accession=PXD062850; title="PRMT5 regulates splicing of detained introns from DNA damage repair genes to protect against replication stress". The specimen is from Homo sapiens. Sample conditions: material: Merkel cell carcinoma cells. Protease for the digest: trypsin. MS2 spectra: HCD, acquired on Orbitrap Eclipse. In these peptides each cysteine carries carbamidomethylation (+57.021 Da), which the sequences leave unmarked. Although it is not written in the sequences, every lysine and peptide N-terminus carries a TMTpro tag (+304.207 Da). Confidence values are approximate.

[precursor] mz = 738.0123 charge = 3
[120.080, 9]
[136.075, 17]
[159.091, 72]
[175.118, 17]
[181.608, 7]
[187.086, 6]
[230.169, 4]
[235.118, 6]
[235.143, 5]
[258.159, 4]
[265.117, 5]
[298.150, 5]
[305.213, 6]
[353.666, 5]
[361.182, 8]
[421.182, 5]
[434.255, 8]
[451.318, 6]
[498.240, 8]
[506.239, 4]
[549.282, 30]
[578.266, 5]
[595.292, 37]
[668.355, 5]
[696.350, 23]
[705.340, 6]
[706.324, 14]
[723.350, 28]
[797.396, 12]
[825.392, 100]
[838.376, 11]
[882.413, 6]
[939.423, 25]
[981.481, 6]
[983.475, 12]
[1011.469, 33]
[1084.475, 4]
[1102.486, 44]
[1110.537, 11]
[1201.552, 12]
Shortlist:
1) EDFEWVYTDQPHADR: 0.99
PTMs: only the fixed ones | Theoretical neutral mass: 2211.0194 Da | Share of listed intensity explained: 92% | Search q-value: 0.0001 | Source protein: Sphingolipid delta(4)-desaturase DES1 (DEGS1, O15121) | Organism: Homo sapiens
What each peak is: 175.118 y1 | 361.182 y3 | 498.240 y4 | 595.292 y5 | 298.150 y5 2+ | 723.350 y6 | 838.376 y7 | 939.423 y8 | 1102.486 y9 | 1201.552 y10 | 434.255 b1 | 549.282 b2 | 696.350 b3 | 825.392 b4 | 1011.469 b5 | 1110.537 b6 | 578.266 y5-NH3 | 705.340 y6-H2O | 706.324 y6-NH3 | 353.666 y6-NH3 2+ | 1084.475 y9-H2O | 668.355 a3 | 797.396 a4 | 983.475 a5 | 235.118 int PH | 265.117 int YT | 421.182 int PHAD | 120.080 imm. F | 136.075 imm. Y | 159.091 imm. W | 305.213 whole tag